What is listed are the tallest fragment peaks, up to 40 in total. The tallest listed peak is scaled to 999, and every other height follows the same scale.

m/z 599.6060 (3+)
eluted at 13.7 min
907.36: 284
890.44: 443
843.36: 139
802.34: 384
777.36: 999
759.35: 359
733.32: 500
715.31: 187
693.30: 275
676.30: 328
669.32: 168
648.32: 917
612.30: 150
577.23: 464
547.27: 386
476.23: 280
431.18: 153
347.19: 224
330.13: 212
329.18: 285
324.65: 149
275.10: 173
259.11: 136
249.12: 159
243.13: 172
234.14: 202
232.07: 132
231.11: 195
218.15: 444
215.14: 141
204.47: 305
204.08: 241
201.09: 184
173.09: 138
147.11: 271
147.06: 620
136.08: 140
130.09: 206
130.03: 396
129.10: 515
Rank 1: KM[Oxidation]EDGVGC[Propionamide]LETAEEAK (prob. 90%)
PTMs: oxidation on M2 and propionamide on C8 | Share of listed intensity explained: 75% | Bond coverage: 11 of 15 | Source protein: Myosin-9 (Myh9, Q8VDD5) | Measured neutral mass: 1795.796 Da
Annotated peaks: 777.36 y7; 648.32 y6; 129.10 y1-H2O; 733.32 b7; 577.23 b5; 218.15 y2; 890.44 y8; 547.27 y5; 759.35 y7-H2O; 676.30 b6; 329.18 y3-H2O; 907.36 b8; 476.23 y4; 147.11 y1; 204.08 GC[Propionamide]-CO internal; 347.19 y3; 330.13 AEE internal; 130.09 y1-NH3; 715.31 b7-H2O; 201.09 AE internal; 243.13 LE internal; 669.32 b7-CH4SO; 431.18 ETAE internal; 612.30 b6-CH4SO; 215.14 LE-CO internal; 843.36 b8-CH4SO; 173.09 TA internal; 259.11 b2-NH3; 232.07 GC[Propionamide] internal

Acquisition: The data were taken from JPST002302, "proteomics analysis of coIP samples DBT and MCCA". The sample derives from Mus musculus. The enzyme used for digestion was trypsin. Note that the data were acquired on Q Exactive with HCD fragmentation.